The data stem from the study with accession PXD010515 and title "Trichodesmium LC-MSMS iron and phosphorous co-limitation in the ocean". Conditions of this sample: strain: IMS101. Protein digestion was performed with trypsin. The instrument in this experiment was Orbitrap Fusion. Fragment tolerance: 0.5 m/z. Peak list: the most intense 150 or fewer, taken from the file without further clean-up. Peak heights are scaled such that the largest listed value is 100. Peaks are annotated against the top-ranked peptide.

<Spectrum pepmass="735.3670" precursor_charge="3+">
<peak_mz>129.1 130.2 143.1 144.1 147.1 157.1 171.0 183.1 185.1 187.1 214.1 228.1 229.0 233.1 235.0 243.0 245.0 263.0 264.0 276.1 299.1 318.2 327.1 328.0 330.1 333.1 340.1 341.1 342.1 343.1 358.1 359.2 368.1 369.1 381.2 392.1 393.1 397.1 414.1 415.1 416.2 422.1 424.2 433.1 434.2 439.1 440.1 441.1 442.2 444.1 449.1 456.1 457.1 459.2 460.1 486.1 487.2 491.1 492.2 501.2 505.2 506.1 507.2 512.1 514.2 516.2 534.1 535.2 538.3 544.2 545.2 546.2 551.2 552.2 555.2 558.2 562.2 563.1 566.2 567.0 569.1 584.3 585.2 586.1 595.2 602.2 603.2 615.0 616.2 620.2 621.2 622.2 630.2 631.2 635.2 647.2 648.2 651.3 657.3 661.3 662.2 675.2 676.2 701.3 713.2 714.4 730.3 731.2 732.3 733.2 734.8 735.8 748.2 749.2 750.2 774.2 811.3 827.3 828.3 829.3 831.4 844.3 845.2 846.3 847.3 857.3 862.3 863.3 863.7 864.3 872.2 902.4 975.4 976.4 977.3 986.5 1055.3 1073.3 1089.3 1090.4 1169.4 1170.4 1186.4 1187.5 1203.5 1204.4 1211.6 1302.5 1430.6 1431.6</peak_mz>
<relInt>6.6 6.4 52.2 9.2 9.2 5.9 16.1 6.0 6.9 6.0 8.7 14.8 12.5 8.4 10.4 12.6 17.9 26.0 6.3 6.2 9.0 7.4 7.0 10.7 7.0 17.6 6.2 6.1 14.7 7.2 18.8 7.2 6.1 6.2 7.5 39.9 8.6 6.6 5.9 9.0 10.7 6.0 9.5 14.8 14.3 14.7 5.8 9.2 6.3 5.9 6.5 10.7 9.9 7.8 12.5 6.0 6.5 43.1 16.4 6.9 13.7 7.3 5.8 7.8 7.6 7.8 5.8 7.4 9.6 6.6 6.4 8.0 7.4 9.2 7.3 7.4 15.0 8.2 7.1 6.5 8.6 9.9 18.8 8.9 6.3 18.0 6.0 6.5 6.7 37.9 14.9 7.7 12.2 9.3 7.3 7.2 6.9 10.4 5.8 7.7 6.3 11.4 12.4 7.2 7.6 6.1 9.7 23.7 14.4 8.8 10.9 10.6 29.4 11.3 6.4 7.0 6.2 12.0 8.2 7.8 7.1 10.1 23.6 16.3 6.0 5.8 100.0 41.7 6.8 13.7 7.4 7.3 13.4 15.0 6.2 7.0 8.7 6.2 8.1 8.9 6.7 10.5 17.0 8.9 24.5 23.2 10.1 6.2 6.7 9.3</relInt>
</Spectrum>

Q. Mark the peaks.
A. 143.1: a_2; 147.1: y_1; 171.0: b_2; 276.1: y_2; 318.2: b_3; 333.1: y_3; 415.1: b_4-H2O; 433.1: b_4; 434.2: y_4; 491.1: y_5; 492.2: y_5 M+1; 501.2: b_10^2; 544.2: b_5-H2O; 558.2: b_11^2; 562.2: b_5; 602.2: y_11^2 or y_6-H2O; 620.2: y_6; 621.2: y_6 M+1; 675.2: b_6; 730.3: y_7-H2O; 748.2: y_7; 749.2: y_7 M+1; 774.2: b_7; 831.4: b_8; 844.3: y_8-H2O; 857.3: b_16^2; 862.3: y_8; 863.3: y_8 M+1; 902.4: b_9; 975.4: y_9; 1089.3: y_10; 1186.4: y_11-NH3; 1187.5: y_11-NH3 M+1; 1203.5: y_11; 1204.4: y_11 M+1; 1302.5: y_12; 1430.6: y_14

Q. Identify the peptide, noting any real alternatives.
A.
1. GIFDEIVGAVNNLNQEGTGEK (confidence 0.99)